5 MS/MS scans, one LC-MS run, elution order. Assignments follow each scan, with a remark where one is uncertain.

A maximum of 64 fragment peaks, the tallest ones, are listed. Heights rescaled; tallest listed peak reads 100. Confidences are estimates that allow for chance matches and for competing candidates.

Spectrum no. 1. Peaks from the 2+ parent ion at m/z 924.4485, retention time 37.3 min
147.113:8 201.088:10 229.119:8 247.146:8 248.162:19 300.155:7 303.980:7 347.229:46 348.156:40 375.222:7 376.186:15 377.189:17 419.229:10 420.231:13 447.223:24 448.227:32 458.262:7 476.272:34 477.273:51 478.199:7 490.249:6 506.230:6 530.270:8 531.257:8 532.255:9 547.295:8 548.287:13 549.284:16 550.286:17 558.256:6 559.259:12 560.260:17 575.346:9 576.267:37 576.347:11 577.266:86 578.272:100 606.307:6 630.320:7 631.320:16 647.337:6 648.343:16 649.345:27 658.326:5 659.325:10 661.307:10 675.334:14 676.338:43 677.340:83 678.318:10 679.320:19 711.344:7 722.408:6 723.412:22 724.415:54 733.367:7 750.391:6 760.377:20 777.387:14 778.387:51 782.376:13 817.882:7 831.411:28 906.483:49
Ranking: unknown

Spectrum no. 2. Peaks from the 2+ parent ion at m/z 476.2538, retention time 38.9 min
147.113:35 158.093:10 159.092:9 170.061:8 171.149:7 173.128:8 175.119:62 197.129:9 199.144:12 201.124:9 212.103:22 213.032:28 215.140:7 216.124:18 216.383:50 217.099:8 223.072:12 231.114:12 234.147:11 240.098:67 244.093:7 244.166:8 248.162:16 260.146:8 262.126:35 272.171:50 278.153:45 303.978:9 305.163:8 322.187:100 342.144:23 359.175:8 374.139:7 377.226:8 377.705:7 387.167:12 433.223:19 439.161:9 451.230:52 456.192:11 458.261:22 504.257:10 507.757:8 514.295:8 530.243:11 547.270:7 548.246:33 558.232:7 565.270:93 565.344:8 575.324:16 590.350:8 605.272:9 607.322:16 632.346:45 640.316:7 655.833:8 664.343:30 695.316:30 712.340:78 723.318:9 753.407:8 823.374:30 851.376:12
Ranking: not identified

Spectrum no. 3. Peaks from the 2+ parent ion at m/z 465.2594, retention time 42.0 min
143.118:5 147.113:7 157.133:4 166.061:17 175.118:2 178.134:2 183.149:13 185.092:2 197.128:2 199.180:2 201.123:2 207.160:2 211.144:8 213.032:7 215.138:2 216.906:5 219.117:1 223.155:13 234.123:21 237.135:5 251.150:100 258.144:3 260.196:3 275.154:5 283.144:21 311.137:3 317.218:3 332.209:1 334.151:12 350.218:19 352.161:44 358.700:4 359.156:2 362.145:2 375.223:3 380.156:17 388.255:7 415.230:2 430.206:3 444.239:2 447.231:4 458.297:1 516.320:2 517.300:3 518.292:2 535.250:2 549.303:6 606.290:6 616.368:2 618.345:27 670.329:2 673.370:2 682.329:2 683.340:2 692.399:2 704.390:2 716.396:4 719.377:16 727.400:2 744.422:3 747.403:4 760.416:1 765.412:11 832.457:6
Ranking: {"PLIAC[Carbamidomethyl]VEK": "90%"}
Molecular formula: C41H72N10O12S
Intensity explained: 13%
Matched peaks: y1 = 147.113, y3 = 375.223, y4 = 535.250, y5 = 606.290, y6 = 719.377, y7 = 832.457, b2 = 211.144, y2-H2O = 258.144, a2 = 183.149

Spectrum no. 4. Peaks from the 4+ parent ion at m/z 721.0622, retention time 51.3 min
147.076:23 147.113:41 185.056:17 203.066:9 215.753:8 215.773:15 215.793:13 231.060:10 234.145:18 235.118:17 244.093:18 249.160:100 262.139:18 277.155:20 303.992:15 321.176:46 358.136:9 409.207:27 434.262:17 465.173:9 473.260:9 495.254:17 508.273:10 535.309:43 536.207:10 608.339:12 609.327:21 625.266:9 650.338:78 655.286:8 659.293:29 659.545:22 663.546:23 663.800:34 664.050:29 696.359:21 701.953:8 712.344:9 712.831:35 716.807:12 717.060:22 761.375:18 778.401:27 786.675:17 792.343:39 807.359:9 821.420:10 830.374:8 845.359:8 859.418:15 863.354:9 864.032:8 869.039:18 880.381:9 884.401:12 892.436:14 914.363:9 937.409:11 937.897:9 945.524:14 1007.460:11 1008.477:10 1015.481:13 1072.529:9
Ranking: unknown

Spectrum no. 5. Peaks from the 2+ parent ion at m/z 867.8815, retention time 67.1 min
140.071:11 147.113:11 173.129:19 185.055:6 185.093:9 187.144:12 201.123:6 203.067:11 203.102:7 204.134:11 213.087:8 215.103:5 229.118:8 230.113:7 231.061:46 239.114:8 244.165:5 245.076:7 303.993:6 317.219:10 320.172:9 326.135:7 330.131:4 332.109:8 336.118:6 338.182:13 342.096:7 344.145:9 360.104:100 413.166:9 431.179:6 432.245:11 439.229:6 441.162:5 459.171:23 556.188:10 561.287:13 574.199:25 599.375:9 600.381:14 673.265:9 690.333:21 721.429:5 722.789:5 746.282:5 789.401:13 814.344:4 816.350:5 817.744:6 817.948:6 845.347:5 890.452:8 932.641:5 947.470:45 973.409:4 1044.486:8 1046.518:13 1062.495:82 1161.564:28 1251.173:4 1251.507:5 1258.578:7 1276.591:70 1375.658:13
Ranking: unknown

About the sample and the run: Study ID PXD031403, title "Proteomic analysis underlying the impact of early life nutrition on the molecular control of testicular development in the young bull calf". Taxon: Bos taurus. Sample details: material: testes parenchyma. Peptides were produced with trypsin as the protease. MS2 spectra: HCD, acquired on Q Exactive.